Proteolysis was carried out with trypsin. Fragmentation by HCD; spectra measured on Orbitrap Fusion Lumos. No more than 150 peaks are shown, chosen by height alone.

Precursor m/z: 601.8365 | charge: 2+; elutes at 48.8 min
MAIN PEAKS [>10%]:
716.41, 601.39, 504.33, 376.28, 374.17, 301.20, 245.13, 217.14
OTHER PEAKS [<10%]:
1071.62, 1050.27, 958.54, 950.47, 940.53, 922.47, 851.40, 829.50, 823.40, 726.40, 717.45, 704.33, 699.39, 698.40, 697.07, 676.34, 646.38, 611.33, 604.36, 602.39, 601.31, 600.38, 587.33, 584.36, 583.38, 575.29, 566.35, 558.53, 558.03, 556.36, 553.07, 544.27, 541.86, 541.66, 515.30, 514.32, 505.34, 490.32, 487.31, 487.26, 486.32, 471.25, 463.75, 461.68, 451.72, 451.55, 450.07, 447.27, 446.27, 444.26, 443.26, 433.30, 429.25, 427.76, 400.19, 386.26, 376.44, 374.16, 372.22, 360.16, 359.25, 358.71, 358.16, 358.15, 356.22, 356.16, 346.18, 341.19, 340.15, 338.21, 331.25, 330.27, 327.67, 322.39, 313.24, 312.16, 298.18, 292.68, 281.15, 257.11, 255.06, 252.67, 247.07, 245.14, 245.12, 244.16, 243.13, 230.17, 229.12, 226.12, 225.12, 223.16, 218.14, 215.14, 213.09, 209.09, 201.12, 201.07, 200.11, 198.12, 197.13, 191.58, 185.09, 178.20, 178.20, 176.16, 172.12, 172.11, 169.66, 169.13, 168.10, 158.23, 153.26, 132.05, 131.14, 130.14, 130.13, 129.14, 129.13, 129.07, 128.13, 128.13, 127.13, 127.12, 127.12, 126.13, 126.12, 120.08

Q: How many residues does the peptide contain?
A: Number of residues: 8.

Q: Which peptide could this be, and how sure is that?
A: MLEIDPQK[TMT6plex] - secure, 98%

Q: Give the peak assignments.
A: 126.12 (reporter ion); 126.13 (reporter ion); 127.12 (reporter ion); 127.12 (reporter ion); 127.13 (reporter ion); 128.13 (reporter ion); 128.13 (reporter ion); 129.13 (reporter ion); 129.14 (reporter ion); 130.13 (reporter ion); 130.14 (reporter ion); 131.14 (reporter ion); 185.09 (int(DP-CO)); 198.12 (int(PQ-CO)); 201.12 (int(ID-CO)); 213.09 (int(DP)); 215.14 (int(LE-CO)); 217.14 (a2); 218.14 (a2 13C); 225.12 (int(LE-H2O)); 226.12 (int(PQ)); 229.12 (int(ID)); 230.17 (cleaved tag); 243.13 (int(LE)); 245.13 (b2); 338.21 (int(LEI-H2O)); 340.15 (int(EID-H2O)); 346.18 (a3); 356.16 (b3-H2O); 356.22 (int(LEI)); 358.16 (int(EID)); 358.71 (y4++); 359.25 (y1-NH3); 374.17 (b3); 376.28 (y1); 471.25 (int(LEID)); 486.32 (y2-H2O); 487.26 (b4); 487.31 (y2-NH3); 504.33 (y2); 505.34 (y2 13C); 583.38 (y3-H2O); 584.36 (y3-NH3); 698.40 (y4-H2O); 699.39 (y4-NH3); 716.41 (y4); 829.50 (y5); 940.53 (y6-H2O); 958.54 (y6); 1071.62 (y7)